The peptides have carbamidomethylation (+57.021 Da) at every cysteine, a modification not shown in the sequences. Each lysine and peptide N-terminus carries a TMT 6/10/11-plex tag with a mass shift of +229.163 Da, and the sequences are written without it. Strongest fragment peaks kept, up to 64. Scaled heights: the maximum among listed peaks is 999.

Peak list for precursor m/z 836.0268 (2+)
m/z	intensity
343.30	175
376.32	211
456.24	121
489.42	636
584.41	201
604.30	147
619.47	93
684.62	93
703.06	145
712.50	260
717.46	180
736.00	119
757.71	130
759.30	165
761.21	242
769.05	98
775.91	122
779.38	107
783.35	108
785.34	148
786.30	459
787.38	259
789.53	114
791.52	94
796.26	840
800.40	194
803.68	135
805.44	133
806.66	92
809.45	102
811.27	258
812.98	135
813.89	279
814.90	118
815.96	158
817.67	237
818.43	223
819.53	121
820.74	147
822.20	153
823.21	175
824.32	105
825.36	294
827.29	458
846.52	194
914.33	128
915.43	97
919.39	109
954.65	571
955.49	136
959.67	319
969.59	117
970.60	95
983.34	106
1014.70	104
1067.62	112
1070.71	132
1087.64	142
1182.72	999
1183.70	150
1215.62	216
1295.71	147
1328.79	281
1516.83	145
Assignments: 376.32 [y1 +K] | 489.42 [y2 +L] | 604.30 [y3 +D] | 717.46 [y4 +L] | 846.52 [y5 +E] | 959.67 [y6 +I] | 1087.64 [y7 +Q] | 1215.62 [y8 +Q] | 1328.79 [y9 +L] | 343.30 [b1 +I] | 456.24 [b2 +L] | 584.41 [b3 +Q] | 712.50 [b4 +Q] | 954.65 [b6 +IE] | 1067.62 [b7 +L] | 1182.72 [b8 +D] | 1295.71 [b9 +L] | 827.29 [precursor-H2O^2] | 955.49 [b6 13C] | 1183.70 [b8 13C]
Possible peptides:
  ILQQIELDLK - 0.99
Elemental formula: C71[13C]8H137N15[15N]2O21; Calculated monoisotopic mass: 1670.0384 Da; Precursor mass error: +0.4 ppm; Intensity explained: 43%; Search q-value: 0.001; From protein: Eukaryotic initiation factor 4A-I (EIF4A1, P60842); Residues: 90-99; Organism: Homo sapiens; Precursor neutral mass: 1670.039 Da; Specificity: one end was not made by the enzyme

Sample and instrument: Sample source (organism): Homo sapiens. Sample details: fraction: 18. The proteins underwent trypsin digestion. Run on Orbitrap Fusion Lumos, fragmented with CID. Fragments were measured at unit resolution, so match them within 0.5 m/z.